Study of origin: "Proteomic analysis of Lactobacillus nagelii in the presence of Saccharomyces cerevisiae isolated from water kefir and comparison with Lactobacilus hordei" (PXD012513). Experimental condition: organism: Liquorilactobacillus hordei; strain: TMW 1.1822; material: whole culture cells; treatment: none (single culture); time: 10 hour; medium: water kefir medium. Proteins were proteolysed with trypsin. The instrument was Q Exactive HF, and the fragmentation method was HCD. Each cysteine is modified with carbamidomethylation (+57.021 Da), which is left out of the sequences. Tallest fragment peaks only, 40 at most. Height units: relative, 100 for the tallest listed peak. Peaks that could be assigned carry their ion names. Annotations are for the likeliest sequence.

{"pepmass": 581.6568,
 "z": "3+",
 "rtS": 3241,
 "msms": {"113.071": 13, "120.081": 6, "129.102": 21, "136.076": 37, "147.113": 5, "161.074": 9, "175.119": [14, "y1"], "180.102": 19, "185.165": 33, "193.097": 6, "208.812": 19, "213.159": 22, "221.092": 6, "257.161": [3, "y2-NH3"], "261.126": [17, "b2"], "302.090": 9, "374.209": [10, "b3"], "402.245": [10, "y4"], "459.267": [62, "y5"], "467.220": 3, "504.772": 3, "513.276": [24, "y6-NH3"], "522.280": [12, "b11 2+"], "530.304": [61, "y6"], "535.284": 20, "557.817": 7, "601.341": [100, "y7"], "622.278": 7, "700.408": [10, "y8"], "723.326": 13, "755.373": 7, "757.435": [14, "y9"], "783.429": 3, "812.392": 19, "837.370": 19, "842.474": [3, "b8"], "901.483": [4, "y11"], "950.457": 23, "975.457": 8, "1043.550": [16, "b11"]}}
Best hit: IM(ox)LKPATAGSGVAAGGAVR (secure, 99%)
Theoretical neutral mass: 1741.9509 Da
Precursor mass error: -1.3 ppm
Explained intensity: 52%
Source protein: Small ribosomal subunit protein uS5 (rpsE, A0A3Q8CWZ7)
Protein's organism: Liquorilactobacillus hordei
Observed mass: 1741.949 Da